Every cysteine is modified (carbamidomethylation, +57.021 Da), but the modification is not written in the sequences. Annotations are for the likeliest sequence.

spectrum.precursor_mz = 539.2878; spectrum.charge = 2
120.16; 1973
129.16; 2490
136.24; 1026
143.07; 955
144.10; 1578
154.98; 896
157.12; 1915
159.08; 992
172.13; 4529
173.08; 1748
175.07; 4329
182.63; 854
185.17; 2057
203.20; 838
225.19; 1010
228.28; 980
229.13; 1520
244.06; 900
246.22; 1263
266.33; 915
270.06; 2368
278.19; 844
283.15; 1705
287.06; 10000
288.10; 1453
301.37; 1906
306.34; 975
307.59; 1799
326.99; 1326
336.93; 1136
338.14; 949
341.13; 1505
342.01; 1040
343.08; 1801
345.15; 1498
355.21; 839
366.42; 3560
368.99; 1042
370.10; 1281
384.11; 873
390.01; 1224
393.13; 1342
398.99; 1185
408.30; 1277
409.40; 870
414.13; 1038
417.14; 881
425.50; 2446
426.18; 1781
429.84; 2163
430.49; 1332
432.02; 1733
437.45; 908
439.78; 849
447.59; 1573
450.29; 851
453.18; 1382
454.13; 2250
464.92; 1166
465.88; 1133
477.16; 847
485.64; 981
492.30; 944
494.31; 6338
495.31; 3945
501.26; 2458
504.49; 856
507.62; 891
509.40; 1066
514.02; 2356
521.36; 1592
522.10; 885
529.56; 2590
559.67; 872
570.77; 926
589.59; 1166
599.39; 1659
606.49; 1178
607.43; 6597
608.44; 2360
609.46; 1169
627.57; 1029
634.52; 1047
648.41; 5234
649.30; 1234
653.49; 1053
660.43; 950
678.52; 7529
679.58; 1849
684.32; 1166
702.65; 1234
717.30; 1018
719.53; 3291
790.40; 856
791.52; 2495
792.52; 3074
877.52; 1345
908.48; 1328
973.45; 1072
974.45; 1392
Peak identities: {"175.07": "y1", "246.22": "y2", "494.31": "y4", "607.43": "y5", "678.52": "y6", "791.52": "y7", "172.13": "b2", "287.06": "b3", "157.12": "y1-H2O", "229.13": "y2-NH3", "660.43": "y6-H2O", "270.06": "b3-NH3", "144.10": "a2", "120.16": "immonium F", "608.44": "y5 iso1", "679.58": "y6 iso1"}
First choice: NGDLALTFAR
Confidence: near certain, 99%
Modifications: none | Elemental formula: C47H76N14O15 | Bond coverage: 7 of 9 | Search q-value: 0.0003

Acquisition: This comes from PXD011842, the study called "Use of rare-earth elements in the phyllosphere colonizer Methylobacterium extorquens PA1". This one is from Methylorubrum extorquens PA1. Sample details: strain: PA1; material: bacterial cells. The peptides result from digestion with trypsin. The instrument in this experiment was Orbitrap Fusion; ions were fragmented by HCD. Fragment masses are of low resolution, good to about 0.5 m/z.